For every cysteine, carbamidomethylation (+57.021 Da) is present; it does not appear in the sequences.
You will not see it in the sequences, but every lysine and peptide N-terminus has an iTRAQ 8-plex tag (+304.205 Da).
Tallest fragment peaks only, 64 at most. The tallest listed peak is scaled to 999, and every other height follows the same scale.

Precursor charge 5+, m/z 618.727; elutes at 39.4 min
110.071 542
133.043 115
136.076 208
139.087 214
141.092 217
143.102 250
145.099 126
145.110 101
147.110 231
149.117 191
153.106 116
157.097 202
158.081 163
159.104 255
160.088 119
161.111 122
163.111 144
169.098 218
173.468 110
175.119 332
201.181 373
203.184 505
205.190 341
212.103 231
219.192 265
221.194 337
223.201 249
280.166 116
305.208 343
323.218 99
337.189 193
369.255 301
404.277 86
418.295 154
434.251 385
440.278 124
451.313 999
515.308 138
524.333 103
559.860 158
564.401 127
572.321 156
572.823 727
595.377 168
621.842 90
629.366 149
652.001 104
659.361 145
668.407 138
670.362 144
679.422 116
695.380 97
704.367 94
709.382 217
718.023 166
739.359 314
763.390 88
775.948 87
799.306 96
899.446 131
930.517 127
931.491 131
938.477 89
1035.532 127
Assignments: 451.313 y1, 564.401 y2, 369.255 b1++, 515.308 b3++, 572.823 b4++, 629.366 b5++, 709.382 b6++, 652.001 b11+++, 739.359 b13+++, 110.071 H immonium, 133.043 C(cam) immonium, 136.076 Y immonium
Putative peptide: KYEDICPSTHNM[Oxidation]DVPNIK
How sure: 0.99
Modified residues: oxidation on M12
Elemental formula: C113[13C]21H217N34[15N]3O41S2
Bonds covered: 9 of 17
Order taken from the database: Y2-E3, P7-N11, M12-D13, V14-N16

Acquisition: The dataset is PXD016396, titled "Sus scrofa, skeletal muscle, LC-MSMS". Origin (species): Sus scrofa domesticus. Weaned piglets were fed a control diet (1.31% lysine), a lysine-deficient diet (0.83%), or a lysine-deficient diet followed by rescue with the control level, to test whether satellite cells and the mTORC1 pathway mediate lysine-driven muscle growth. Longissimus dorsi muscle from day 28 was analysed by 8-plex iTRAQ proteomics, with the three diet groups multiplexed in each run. Muscle lysed in SDS/urea buffer with PMSF, reduced with TCEP, alkylated with iodoacetamide, trypsin digested, iTRAQ 8-plex labelled, pooled and fractionated; nano-LC-MS/MS on an Orbitrap instrument. The sample: run type: fraction series; strain: Duroc x Landrace x Large White crossbred; material: longissimus dorsi skeletal muscle; multiplexed diets: control (1.31% lysine), lysine deficiency (0.83% lysine), lysine rescue, pooled reference; fraction: 14. Enzyme used for proteolysis: trypsin. Precursors were fragmented using HCD; instrument: Orbitrap Fusion.